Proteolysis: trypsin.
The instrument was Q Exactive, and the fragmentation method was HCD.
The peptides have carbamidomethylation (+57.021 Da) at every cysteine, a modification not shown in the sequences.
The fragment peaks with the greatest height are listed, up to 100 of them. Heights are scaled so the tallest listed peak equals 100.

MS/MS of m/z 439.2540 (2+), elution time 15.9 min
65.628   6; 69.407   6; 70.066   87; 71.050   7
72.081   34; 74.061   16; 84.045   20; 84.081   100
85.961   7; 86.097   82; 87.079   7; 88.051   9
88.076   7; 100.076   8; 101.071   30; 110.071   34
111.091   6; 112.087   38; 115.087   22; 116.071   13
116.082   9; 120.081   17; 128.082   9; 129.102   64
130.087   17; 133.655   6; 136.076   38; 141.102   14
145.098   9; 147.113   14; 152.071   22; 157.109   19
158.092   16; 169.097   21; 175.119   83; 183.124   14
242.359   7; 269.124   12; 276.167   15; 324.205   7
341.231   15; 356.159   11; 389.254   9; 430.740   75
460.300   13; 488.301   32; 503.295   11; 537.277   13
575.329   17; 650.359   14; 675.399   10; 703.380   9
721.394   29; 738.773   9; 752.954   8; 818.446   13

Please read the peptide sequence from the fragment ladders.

Precursor neutral mass is 876.493 Da (m/z 439.2540, charge state 2+).

y series, read from the C-terminus, beginning at water plus a proton (19.018):
y1 175.119: +156.101 = R
y 537.277: +362.158 = a stretch of undetermined residues
y 650.359: +113.082 = L/I
y 721.394: +71.035 = A
What is left from the last y ion to MH+: 156.11 = R

b fragments, read from the N-terminus, starting with one proton (1.007):
b 341.231: +340.224 = a stretch of undetermined residues
b 488.301: +147.070 = F
b 575.329: +87.028 = S
b 703.380: +128.051 = Q
The last b ion falls 156.11 short of MH+ minus water, which corresponds to R

The spectrum is assigned to RAIFSQR, calculated mass 876.493 Da. The steps do not tell L from I, so the letters chosen there are not shown by the ladders.

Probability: 99%
Matched peaks:
175.12 y1
537.28 y4
650.36 y5
721.39 y6
341.23 b3
488.30 b4
575.33 b5
703.38 b6
157.11 y1-H2O
158.09 y1-NH3
324.21 b3-NH3
460.30 a4
430.74 prec-NH3++
84.05 immonium Q-NH3
86.10 immonium L/I
101.07 immonium Q
112.09 immonium R-NH3
120.08 immonium F